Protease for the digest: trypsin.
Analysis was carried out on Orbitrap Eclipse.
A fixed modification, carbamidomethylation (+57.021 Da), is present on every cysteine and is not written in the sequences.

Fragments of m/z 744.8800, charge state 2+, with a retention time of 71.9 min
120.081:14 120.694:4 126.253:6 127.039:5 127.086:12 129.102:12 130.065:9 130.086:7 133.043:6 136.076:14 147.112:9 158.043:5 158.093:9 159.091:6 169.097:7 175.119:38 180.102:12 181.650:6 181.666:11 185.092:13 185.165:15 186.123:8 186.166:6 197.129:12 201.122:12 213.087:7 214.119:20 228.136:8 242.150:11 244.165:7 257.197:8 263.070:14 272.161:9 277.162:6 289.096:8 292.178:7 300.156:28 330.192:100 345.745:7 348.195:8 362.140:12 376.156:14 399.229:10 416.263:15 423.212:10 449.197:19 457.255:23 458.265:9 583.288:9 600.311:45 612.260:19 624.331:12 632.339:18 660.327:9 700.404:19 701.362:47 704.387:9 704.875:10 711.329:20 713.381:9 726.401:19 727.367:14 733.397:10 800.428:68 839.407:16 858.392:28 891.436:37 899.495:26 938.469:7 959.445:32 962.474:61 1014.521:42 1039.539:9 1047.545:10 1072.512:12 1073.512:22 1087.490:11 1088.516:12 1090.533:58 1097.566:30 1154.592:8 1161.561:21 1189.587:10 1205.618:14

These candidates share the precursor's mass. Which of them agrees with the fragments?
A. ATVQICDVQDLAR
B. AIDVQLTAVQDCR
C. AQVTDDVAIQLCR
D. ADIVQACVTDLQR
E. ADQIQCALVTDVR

Option D: ADIVQACVTDLQR.

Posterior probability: 95%
Annotation:
962.474 y8
1090.533 y9
175.119 y1
891.436 y7
300.156 b3
1073.512 b10
632.339 y5
839.407 b8-H2O
416.263 y3
1072.512 y9-H2O
1189.587 y10
399.229 b4
272.161 a3
158.093 y1-NH3
133.043 Imm-C(cam)
Likely also present: GGVIM(+15.99)DVVTPEQAR, charge 2, m/z 744.38; its peaks: b3 214.119, y5 600.311, y6 701.362, y7 800.428, y8 899.495, y9 1014.521, y10 1161.561